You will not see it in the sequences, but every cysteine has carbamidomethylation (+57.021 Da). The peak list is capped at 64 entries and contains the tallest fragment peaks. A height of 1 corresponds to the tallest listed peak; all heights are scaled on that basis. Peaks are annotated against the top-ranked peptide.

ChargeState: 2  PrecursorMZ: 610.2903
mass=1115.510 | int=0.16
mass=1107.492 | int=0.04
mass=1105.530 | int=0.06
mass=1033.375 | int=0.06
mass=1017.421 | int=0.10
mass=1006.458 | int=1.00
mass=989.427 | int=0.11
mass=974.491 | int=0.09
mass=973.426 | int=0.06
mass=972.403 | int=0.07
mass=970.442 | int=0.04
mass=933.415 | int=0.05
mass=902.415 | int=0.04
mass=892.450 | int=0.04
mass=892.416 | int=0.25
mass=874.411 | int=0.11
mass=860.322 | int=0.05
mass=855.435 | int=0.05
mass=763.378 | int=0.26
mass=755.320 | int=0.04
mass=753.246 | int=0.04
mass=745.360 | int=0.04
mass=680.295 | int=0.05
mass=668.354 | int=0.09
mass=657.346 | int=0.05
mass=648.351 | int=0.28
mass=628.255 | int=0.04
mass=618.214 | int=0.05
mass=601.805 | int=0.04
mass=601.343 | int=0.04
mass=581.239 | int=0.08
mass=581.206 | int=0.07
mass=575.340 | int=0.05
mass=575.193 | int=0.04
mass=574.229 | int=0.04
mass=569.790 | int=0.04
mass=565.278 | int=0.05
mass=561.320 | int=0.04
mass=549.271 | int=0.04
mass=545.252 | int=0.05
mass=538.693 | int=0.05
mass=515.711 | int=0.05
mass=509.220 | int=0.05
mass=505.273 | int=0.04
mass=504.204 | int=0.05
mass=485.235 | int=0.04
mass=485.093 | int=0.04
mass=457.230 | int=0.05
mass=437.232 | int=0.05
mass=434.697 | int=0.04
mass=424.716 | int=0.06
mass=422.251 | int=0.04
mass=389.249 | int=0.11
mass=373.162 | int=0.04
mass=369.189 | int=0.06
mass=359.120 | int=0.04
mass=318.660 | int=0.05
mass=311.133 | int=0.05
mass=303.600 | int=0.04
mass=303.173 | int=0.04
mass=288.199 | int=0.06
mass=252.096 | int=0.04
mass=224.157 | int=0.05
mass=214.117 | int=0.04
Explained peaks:
288.20  y2
389.25  y3
648.35  y5
763.38  y6
892.42  y7
1006.46  y8
1105.53  y9
214.12  b2
745.36  y6-H2O
874.41  y7-H2O
989.43  y8-NH3
311.13  b3-NH3
359.12  NED internal
Shortlist: {"NVNEDCVTIR": "99%"}
Modifications: only the fixed ones; Monoisotopic mass: 1218.5663 Da; Intensity explained: 48%; Cleavages seen: 7 of 9

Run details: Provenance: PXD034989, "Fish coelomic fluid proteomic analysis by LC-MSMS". Enzymatic digestion was performed using trypsin. Spectrometer: timsTOF Pro.